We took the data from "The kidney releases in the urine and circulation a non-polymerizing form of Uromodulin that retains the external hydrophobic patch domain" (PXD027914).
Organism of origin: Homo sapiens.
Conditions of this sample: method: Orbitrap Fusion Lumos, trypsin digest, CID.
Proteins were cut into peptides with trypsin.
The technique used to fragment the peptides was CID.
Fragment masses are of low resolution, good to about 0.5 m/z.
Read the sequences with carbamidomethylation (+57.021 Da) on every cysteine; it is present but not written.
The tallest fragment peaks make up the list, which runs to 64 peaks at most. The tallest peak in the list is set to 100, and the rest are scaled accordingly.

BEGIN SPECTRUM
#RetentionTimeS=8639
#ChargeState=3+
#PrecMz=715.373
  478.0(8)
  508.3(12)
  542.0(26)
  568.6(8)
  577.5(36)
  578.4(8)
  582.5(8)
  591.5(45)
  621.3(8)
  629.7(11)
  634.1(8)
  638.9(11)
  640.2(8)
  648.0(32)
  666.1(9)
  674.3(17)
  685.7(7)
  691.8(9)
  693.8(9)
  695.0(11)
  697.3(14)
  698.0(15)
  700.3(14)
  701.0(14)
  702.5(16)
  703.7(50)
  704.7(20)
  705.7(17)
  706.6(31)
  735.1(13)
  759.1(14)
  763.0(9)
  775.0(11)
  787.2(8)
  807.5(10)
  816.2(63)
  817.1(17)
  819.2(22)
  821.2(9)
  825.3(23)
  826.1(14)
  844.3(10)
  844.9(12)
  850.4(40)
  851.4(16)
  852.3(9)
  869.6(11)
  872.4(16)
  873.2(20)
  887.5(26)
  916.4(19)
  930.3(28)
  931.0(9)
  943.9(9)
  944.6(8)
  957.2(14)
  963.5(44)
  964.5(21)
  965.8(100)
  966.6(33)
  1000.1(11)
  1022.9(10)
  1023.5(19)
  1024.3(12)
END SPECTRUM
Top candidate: VDADINGLRQVLDNLTMEK
Estimated confidence: 99%
Explained intensity: 42%
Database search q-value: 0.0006
Protein match: Keratin, type I cytoskeletal 9 (KRT9, P35527)
Species: Homo sapiens
Residues whose order the peaks leave open: D4-I5, G7-R9, D13-N14, M17-K19
Ion assignments: 478.0 (b9^2) | 508.3 (y4) | 542.0 (b10^2) | 591.5 (b11^2) | 621.3 (y5) | 648.0 (b12^2) | 759.1 (y13^2) | 816.2 (y14^2) | 819.2 (b15^2) | 850.4 (y7) | 851.4 (y7 M+1) | 869.6 (b16^2) | 930.3 (y16^2) | 963.5 (y8) | 964.5 (y8 M+1) | 965.8 (y17^2) | 1022.9 (y18^2)